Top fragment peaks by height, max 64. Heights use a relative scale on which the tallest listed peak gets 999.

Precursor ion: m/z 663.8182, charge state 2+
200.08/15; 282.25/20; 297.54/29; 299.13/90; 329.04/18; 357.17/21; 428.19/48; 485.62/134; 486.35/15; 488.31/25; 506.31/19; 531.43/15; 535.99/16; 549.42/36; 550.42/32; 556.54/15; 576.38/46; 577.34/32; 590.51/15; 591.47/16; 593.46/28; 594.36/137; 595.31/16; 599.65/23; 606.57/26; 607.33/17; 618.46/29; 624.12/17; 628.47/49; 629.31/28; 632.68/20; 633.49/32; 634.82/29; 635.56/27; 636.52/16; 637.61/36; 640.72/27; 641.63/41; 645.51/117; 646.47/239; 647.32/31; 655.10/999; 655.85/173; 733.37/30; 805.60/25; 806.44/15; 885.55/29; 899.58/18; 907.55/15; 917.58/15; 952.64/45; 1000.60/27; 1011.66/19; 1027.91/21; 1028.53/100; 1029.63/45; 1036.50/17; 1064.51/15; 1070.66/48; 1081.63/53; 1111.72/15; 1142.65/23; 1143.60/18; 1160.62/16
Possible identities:
- NIEFNDR(+10.01)ENR(+10.01) - very strong, 99%
Mods: a heavy SILAC label on R7 and a heavy SILAC label on R10 | Calculated monoisotopic mass: 1325.6227 Da | Intensity explained: 54% | Bonds covered: 6 of 9 | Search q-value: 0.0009 | Neutral mass: 1325.622 Da
Assigned peaks:
- y2 +NR(+10.01), 299.13
- y3 +E, 428.19
- y4 +R(+10.01), 594.36
- y7^2+ +FND, 485.62
- b3 +NIE, 357.17
- b5 +FN, 618.46
- b6 +D, 733.37
- b8 +R(+10.01)E, 1028.53
- b9 +N, 1142.65
- y2-17, 282.25
- y4-18, 576.38
- y8-18, 1081.63
- a8, 1000.60
- parent-18^2+, 655.10
- y4 isotope, 595.31
- b8 isotope, 1029.63
- b9 isotope, 1143.60

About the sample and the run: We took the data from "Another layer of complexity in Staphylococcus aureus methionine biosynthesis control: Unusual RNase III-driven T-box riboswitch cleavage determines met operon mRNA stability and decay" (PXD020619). This one is from Staphylococcus aureus subsp. aureus str. Newman. Digested with trypsin. The method of fragmentation was CID. Expect fragment mass errors of up to 0.5 m/z.